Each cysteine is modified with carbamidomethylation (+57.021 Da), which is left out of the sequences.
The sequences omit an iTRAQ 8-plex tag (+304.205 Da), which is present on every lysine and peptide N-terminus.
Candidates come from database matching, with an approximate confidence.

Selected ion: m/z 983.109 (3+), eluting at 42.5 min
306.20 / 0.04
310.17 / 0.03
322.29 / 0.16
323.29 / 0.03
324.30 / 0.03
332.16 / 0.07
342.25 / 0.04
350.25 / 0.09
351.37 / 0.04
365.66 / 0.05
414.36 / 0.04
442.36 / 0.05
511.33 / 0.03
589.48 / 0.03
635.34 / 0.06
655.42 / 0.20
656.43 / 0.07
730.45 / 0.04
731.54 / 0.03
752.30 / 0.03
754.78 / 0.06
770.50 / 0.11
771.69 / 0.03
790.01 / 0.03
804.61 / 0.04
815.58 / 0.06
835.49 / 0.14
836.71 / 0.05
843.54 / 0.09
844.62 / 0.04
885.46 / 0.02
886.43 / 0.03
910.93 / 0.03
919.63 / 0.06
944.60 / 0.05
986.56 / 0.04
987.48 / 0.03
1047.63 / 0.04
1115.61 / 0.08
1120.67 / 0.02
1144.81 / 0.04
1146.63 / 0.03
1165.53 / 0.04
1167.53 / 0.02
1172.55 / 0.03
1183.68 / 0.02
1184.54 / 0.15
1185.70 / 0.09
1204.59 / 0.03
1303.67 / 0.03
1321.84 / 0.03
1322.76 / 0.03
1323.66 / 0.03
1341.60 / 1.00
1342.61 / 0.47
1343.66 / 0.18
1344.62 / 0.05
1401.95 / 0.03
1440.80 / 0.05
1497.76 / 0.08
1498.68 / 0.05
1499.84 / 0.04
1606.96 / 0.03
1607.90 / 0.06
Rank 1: HCQLEPDHEGVPEETDDFGEFR, 99%
Elemental formula: C119[13C]7H183N34[15N]O45S
Share of listed intensity explained: 64%
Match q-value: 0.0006
Source protein: Transportin 3 (Tnpo3, D4AAM0)
Position in protein: 379-400
Peak annotations: y2 (322.29); a1 (414.36); b1 (442.36); y5 (655.42); y5 M+1 (656.43); b3 (730.45); y6 (770.50); y6 M+1 (771.69); b4 (843.54); b4 M+1 (844.62); y7 (885.46); y8 (986.56); y8 M+1 (987.48); y9 (1115.61); b7-NH3 (1167.53); b7 (1184.54); b7 M+1 (1185.70); b8-H2O (1303.67); b8 (1321.84); b8 M+1 (1322.76); y11-H2O (1323.66); y11 (1341.60); y11 M+1 (1342.61); y12 (1440.80); y13 (1497.76); y13 M+1 (1498.68); b11 (1606.96)

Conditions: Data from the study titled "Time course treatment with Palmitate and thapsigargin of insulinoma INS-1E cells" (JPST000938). The sample was sourced from Rattus rattus. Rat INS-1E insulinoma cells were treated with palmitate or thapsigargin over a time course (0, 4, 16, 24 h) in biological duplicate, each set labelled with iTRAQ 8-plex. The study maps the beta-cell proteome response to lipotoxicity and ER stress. Sample conditions: material: INS-1E insulinoma cells; strain: INS-1E. Cleaved with trypsin. Instrument: LTQ Orbitrap Velos (fragmentation by CID). Fragment masses are of low resolution, good to about 0.5 m/z.